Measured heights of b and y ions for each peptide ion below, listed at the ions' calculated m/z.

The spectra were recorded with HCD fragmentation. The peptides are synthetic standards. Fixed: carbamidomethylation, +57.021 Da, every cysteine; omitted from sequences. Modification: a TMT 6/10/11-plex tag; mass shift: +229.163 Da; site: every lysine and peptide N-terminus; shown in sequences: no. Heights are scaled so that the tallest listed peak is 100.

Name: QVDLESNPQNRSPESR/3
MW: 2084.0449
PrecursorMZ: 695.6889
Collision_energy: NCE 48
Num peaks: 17
175.119 39 y1
262.151 83 y2
358.229 54 b1
391.194 3 y3
423.215 2 y7^2+
457.297 19 b2
488.246 22 y4
535.771 5 y9^2+
572.324 100 b3
575.278 19 y5
636.308 5 y11^2+
685.408 21 b4
757.371 6 y13^2+
814.451 15 b5
864.419 1 y15^2+
901.483 4 b6
1015.526 3 b7

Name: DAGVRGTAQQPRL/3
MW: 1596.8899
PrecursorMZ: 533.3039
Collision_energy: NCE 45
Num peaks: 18
132.102 10 y1
345.197 46 b1
364.716 11 b5^2+
385.256 29 y3
416.234 21 b2
443.751 13 b7^2+
473.256 100 b3
479.269 42 b8^2+
513.314 10 y4
543.299 49 b9^2+
572.324 43 b4
607.328 25 b10^2+
627.357 29 y12^2+
641.373 13 y5
655.854 6 b11^2+
712.410 26 y6
813.458 8 y7
870.479 33 y8

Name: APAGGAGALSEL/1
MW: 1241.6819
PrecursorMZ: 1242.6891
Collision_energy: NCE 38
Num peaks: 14
301.207 100 b1
348.177 2 y3
398.260 15 b2
461.261 1 y4
469.297 25 b3
526.319 18 b4
583.340 24 b5
654.377 23 b6
711.399 37 b7
782.436 42 b8
895.520 15 b9
942.489 7 y11
982.552 8 b10
1111.594 6 b11